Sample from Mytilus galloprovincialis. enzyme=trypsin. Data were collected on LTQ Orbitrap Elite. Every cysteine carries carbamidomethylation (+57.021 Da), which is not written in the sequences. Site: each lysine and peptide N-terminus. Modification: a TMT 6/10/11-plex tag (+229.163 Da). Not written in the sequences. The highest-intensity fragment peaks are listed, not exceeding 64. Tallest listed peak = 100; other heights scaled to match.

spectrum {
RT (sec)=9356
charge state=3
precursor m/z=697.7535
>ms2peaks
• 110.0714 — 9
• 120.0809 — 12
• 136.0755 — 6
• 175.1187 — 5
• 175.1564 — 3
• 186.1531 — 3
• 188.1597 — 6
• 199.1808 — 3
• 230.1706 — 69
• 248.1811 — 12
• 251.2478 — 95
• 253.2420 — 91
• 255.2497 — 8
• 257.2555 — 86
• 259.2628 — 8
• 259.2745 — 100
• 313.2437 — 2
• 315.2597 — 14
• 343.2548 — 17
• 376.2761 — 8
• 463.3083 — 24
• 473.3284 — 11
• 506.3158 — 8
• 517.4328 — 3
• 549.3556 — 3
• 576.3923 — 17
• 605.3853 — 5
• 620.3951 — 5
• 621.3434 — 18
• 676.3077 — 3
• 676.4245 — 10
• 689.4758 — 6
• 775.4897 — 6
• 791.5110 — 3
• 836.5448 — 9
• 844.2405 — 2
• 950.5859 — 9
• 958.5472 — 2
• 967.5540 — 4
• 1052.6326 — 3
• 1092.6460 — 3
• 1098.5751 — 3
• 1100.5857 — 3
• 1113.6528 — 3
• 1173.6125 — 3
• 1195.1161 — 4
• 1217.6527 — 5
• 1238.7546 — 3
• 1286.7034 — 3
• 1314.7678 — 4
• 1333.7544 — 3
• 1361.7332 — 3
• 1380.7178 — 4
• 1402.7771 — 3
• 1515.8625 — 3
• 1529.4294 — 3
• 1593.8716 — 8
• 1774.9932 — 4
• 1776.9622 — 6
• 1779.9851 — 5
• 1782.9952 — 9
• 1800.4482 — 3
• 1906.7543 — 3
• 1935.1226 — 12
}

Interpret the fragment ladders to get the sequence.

Precursor (3+) at m/z 697.7535: neutral mass 2090.239 Da.

Series: y; read from: C-terminus; start: water plus a proton (19.018):
y1 376.2761: +357.2583 = K(+229.16)
y2 463.3083: +87.0322 = S
y3 576.3923: +113.0840 = L/I
y4 689.4758: +113.0835 = L/I
y5 836.5448: +147.0690 = F
y6 950.5859: +114.0411 = N
y7 1113.6528: +163.0669 = Y
Taking the last y ion from MH+ leaves 977.59 = a stretch of undetermined residues

The b ions, taken from the N-terminus, build up from a proton (1.007):
b1 343.2548: +342.2475 = L/I with the terminal +229.16
b2 506.3158: +163.0610 = Y
b3 621.3434: +115.0276 = D
b ion 1402.7771: +781.4337 = a stretch of undetermined residues
b ion 1515.8625: +113.0854 = L/I
Mass difference, last b ion to MH+ minus H2O: 557.37 = a stretch of undetermined residues

Across the two ladders, b 621.3434 to the complement of y 1113.6528: 357.26 = K(+229.16)

The matched peptide reads IYDKYNFLISK and has a calculated mass of 2090.238 Da. The masses do not tell L from I, so that choice is not read from the ladders.

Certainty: 99%
What each peak is: y1 at 376.2761 | y2 at 463.3083 | y3 at 576.3923 | y4 at 689.4758 | y5 at 836.5448 | y6 at 950.5859 | y7 at 1113.6528 | b1 at 343.2548 | b2 at 506.3158 | b3 at 621.3434 | b7 at 1402.7771 | b8 at 1515.8625 | a1 at 315.2597 | imm(F) at 120.0809 | imm(Y) at 136.0755 | intact tag at 230.1706